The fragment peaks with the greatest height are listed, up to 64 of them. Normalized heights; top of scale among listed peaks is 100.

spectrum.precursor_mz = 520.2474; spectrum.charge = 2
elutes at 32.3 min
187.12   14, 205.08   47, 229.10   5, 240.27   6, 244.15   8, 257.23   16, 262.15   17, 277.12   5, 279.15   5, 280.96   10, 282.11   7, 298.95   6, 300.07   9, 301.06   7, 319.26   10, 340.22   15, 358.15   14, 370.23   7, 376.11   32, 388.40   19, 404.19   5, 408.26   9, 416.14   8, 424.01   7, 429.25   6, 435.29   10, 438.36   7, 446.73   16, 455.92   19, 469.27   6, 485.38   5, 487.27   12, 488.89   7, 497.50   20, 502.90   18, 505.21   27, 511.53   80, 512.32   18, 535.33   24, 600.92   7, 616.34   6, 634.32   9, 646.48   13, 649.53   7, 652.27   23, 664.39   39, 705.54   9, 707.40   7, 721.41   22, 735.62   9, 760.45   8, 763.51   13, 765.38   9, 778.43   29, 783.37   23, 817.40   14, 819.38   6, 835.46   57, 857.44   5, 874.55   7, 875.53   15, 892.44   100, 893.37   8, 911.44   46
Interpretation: KKMFEGGGGE - 0.99
Calculated monoisotopic mass: 1038.4804 Da; Precursor error: -0.2 ppm; Matched intensity: 68%; Backbone bonds with an ion: 9 of 9; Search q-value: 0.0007; Protein's organism: Pogona vitticeps; Neutral mass: 1038.480 Da; Order taken from the database: none
What each peak is: 892.44 b9; 511.53 parent-H2O^2; 835.46 b8; 205.08 y2; 911.44 y9; 664.39 b5; 376.11 y5; 778.43 b7; 505.21 y6; 535.33 b4; 652.27 y7; 783.37 y8; 721.41 b6; 388.40 b3; 262.15 y3; 257.23 b2; 875.53 b9-NH3; 187.12 y2-H2O; 358.15 y5-H2O; 817.40 b8-H2O; 319.26 y4; 634.32 y7-H2O; 244.15 y3-H2O; 760.45 b7-H2O; 370.23 b3-H2O; 874.55 b9-H2O; 240.27 b2-NH3

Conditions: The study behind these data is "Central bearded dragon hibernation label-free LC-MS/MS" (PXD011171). The sample was sourced from Pogona vitticeps. Tissue homogenized in RIPA buffer with protease inhibitors, trypsin digestion, nanoLC C18 60 min gradient, Orbitrap Fusion Lumos positive DDA, HCD with ion-trap MS2, label-free quantification, Mascot search. The protease here was trypsin. Note that the instrument was Orbitrap Fusion Lumos. Fragment masses are of low resolution, good to about 0.5 m/z.